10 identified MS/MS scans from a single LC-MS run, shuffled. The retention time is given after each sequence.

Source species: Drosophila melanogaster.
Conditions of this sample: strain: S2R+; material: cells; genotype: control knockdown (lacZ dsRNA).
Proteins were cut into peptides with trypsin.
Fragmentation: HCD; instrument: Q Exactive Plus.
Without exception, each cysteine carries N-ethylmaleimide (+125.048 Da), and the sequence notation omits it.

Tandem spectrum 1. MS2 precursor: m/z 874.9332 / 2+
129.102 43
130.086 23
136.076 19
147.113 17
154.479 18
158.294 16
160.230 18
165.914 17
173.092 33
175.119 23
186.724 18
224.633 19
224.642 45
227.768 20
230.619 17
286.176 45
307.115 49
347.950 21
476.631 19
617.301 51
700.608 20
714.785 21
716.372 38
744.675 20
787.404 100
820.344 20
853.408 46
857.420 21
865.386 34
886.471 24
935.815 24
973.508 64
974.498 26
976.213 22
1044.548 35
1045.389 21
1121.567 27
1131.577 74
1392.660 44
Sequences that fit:
* TALANM[+15.9949]SASVAVNEQAR: 0.99
Fragment assignments: 173.092 b2, 175.119 y1, 286.176 b3, 617.301 y5, 716.372 y6, 787.404 y7, 886.471 y8, 973.508 y9, 1044.548 y10, 1131.577 y11, 1392.660 y13
RT: 83.7 min

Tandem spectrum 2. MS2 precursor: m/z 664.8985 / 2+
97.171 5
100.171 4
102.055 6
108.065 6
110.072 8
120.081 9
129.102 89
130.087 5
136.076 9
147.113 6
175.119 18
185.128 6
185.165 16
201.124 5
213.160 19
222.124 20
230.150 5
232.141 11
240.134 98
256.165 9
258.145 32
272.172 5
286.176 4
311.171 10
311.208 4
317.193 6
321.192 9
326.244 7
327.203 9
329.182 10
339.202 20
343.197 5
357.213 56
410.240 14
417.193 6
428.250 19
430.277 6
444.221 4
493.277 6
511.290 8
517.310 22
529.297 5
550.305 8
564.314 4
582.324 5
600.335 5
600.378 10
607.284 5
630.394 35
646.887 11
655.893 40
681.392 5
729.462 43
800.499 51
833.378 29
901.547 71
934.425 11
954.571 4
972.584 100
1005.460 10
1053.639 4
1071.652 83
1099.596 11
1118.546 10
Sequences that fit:
* EKVATAVLSIAAR: 0.99
Fragment assignments: 102.055 a1, 175.119 y1, 185.128 int IA, 185.165 int VL-CO, 201.124 int LS, 213.160 int VL, 230.150 a2, 240.134 b2-H2O, 256.165 int IAA, 258.145 b2, 317.193 y3, 339.202 b3-H2O, 343.197 int VATA, 357.213 b3, 410.240 b4-H2O, 428.250 b4, 430.277 y4, 511.290 b5-H2O, 517.310 y5, 529.297 b5, 582.324 b6-H2O, 600.335 b6, 600.378 y12++, 630.394 y6, 655.893 prec-H2O++, 681.392 b7-H2O, 729.462 y7, 800.499 y8, 901.547 y9, 954.571 y10-H2O, 972.584 y10, 1053.639 y11-H2O, 1071.652 y11
RT: 116.9 min

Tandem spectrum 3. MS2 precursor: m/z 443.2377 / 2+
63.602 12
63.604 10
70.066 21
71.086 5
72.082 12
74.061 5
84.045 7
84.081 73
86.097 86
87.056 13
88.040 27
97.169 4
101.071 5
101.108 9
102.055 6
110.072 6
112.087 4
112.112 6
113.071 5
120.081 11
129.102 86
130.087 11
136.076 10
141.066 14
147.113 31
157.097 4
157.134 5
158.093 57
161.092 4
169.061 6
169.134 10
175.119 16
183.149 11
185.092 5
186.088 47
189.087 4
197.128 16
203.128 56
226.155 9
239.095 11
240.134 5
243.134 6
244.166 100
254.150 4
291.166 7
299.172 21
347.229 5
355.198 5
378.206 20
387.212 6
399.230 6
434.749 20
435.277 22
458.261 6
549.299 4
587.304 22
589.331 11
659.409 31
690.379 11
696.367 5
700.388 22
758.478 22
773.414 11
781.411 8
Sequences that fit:
* NAIEVDPK: 0.99
Fragment assignments: 70.066 immonium P, 72.082 immonium V, 84.045 immonium E-H2O, 84.081 immonium K-NH3, 86.097 immonium L/I, 87.056 a1, 88.040 immonium D, 101.108 immonium K, 102.055 immonium E, 129.102 y1-H2O, 130.087 y1-NH3, 147.113 y1, 158.093 a2, 169.061 b2-NH3, 186.088 b2, 226.155 y2-H2O, 243.134 int IE, 244.166 y2, 299.172 b3, 458.261 y4, 587.304 y5, 700.388 y6
RT: 50.8 min

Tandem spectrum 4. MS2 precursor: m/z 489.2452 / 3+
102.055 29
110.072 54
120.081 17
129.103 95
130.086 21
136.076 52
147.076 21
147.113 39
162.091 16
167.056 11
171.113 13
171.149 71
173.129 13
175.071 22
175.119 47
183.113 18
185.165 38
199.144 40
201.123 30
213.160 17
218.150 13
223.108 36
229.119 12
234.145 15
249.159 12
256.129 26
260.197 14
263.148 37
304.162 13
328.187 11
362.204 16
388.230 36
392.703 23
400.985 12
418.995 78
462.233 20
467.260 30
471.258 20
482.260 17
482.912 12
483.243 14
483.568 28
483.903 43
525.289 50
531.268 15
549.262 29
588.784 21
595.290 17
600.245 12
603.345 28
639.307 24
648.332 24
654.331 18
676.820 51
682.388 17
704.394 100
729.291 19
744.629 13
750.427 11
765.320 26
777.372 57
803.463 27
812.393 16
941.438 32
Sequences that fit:
* IYRESYEHNVR: 0.99
Fragment assignments: 102.055 immonium E, 110.072 immonium H, 136.076 immonium Y, 175.119 y1, 249.159 a2, 263.148 y4++, 388.230 y3, 483.243 prec-H2O+++, 483.568 prec-NH3+++, 483.903 prec-NH3+++ 13C, 525.289 y4, 595.290 y9++, 654.331 y5, 676.820 y10++, 812.393 b6, 941.438 b7
RT: 38.1 min

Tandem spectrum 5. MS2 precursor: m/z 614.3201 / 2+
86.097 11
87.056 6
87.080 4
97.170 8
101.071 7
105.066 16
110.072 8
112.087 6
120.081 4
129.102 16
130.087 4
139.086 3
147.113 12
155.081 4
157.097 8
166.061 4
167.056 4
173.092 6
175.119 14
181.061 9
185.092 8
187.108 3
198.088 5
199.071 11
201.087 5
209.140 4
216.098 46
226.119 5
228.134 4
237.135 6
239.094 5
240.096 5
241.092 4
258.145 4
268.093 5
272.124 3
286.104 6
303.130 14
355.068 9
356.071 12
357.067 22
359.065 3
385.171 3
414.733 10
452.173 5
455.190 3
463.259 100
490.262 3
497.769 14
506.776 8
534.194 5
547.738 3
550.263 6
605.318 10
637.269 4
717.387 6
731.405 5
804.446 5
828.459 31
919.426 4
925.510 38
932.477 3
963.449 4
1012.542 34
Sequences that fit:
* SQSPPSEQIVR: 0.99
Fragment assignments: 86.097 immonium L/I, 101.071 immonium Q, 112.087 immonium R-NH3, 157.097 int SP-CO, 175.119 y1, 185.092 int SP, 198.088 b2-H2O, 199.071 b2-NH3, 216.098 b2, 286.104 b3-NH3, 303.130 b3, 414.733 y7++, 463.259 y8++, 497.769 y9-H2O++, 506.776 y9++, 605.318 prec-H2O++, 731.405 y6, 828.459 y7, 925.510 y8, 1012.542 y9
RT: 60.7 min

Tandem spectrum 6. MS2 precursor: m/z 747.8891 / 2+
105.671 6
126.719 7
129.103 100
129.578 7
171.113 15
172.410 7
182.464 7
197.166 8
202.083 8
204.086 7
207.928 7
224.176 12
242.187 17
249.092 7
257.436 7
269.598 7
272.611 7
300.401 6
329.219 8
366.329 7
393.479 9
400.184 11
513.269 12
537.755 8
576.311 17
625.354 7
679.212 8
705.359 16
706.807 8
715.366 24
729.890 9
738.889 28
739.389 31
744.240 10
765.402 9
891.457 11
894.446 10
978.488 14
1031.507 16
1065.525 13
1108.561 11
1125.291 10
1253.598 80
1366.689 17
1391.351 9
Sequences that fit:
* KISTSSSVEGSTVGR: 0.99
Fragment assignments: 224.176 b2-H2O, 242.187 b2, 329.219 b3, 576.311 y6, 705.359 y7, 738.889 prec-H2O++, 739.389 prec-H2O++ 13C, 891.457 y9, 978.488 y10, 1065.525 y11, 1253.598 y13, 1366.689 y14
RT: 46.3 min

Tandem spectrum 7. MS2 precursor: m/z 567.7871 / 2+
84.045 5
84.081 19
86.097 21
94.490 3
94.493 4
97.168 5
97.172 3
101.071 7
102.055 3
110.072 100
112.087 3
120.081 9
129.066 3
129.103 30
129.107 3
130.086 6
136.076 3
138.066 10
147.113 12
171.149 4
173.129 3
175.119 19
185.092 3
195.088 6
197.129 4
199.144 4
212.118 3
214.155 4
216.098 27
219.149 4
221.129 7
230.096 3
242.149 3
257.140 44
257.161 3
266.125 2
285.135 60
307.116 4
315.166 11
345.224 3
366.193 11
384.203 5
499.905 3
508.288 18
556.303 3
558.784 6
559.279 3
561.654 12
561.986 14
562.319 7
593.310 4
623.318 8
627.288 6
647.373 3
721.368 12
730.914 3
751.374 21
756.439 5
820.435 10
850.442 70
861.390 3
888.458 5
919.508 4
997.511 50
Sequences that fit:
* HFVQDYAVR: 0.99
Fragment assignments: 84.045 immonium Q-NH3, 101.071 immonium Q, 110.072 immonium H, 112.087 immonium R-NH3, 120.081 immonium F, 136.076 immonium Y, 175.119 y1, 257.140 a2, 257.161 y2-NH3, 285.135 b2, 345.224 y3, 366.193 b3-H2O, 384.203 b3, 508.288 y4, 558.784 prec-H2O++, 559.279 prec-NH3++, 623.318 y5, 627.288 b5, 751.374 y6, 850.442 y7, 861.390 b7, 997.511 y8
RT: 68.1 min

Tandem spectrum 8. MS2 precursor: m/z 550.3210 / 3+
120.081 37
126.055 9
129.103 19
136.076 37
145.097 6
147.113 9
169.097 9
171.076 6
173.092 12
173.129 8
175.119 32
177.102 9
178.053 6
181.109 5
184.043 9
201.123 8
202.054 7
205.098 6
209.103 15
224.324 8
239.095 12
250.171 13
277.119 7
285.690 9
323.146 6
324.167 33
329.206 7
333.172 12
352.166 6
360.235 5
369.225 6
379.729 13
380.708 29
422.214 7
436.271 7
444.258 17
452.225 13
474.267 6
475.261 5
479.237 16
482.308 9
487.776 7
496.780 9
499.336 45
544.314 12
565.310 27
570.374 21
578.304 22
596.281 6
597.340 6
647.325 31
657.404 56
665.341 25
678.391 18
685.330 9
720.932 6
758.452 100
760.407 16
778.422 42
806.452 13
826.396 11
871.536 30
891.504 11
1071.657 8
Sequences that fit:
* HANVGVSLLTSAPVKR: 0.99
Fragment assignments: 169.097 int AP, 173.129 int SL-CO, 175.119 y1, 181.109 a2, 201.123 int SL, 209.103 b2, 250.171 y4++, 285.690 y5++, 323.146 b3, 324.167 b7-H2O++, 329.206 y6++, 333.172 b7++, 379.729 y7++, 380.708 b8-H2O++, 422.214 b4, 436.271 y8++, 479.237 b5, 482.308 y4-NH3, 487.776 b10-H2O++, 496.780 b10++, 499.336 y4, 544.314 prec-H2O+++, 570.374 y5, 578.304 b6, 647.325 b7-H2O, 657.404 y6, 665.341 b7, 720.932 y14++, 758.452 y7, 760.407 b8-H2O, 778.422 b8, 871.536 y8, 891.504 b9, 1071.657 y10
RT: 104.6 min

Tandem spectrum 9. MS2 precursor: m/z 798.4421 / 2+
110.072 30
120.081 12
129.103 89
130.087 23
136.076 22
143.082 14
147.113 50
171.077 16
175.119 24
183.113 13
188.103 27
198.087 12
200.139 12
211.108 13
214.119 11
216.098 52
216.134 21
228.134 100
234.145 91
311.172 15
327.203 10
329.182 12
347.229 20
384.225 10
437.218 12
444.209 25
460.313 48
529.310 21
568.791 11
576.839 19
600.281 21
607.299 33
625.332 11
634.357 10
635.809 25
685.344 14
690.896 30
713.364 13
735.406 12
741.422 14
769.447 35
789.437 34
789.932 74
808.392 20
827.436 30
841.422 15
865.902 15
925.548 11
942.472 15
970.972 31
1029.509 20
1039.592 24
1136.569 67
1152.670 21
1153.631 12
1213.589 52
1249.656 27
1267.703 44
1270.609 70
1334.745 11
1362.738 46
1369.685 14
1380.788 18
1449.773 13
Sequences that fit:
* NTLDINRPPDLLSK: 0.99
Fragment assignments: 129.103 y1-H2O, 130.087 y1-NH3, 147.113 y1, 188.103 a2, 198.087 b2-H2O, 200.139 int IN-CO, 216.098 b2, 216.134 y2-H2O, 228.134 int IN, 234.145 y2, 311.172 b3-H2O, 329.182 b3, 347.229 y3, 444.209 b4, 460.313 y4, 568.791 b10++, 576.839 y10++, 625.332 b11++, 634.357 y11++, 690.896 y12++, 741.422 y13++, 769.447 y7, 789.437 prec-H2O++, 789.932 prec-NH3++, 827.436 b7, 925.548 y8, 1039.592 y9, 1136.569 b10, 1152.670 y10, 1249.656 b11, 1267.703 y11, 1334.745 a12, 1362.738 b12, 1380.788 y12, 1449.773 b13
RT: 126.9 min

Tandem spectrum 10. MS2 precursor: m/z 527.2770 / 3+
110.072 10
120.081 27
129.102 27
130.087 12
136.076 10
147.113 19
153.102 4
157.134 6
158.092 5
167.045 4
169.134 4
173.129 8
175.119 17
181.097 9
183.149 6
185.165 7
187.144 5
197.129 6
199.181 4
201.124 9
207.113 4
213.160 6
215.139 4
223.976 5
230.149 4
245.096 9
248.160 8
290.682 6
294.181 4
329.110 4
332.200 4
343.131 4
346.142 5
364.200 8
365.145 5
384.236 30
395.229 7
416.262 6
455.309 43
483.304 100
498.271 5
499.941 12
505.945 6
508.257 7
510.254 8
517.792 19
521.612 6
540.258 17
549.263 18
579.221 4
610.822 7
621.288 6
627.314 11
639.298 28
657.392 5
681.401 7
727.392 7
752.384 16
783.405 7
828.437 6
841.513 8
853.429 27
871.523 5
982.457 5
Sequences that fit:
* RLNVPM[+15.9949]TLEDFTK: 0.99
Fragment assignments: 120.081 immonium F, 129.102 y1-H2O, 130.087 y1-NH3, 147.113 y1, 169.134 int VP-CO, 187.144 int TL-CO, 197.129 int VP, 215.139 int TL, 230.149 y2-H2O, 245.096 int PM[+15.9949], 248.160 y2, 290.682 b5++, 346.142 int PM[+15.9949]T, 364.200 b6++, 384.236 b3, 395.229 y3, 455.309 a4, 483.304 b4, 505.945 prec-CH4SO+++, 510.254 y4, 540.258 y9-H2O++, 549.263 y9++, 621.288 y5-H2O, 639.298 y5, 727.392 b6, 752.384 y6, 828.437 b7, 853.429 y7, 982.457 y8-H2O
RT: 144.0 min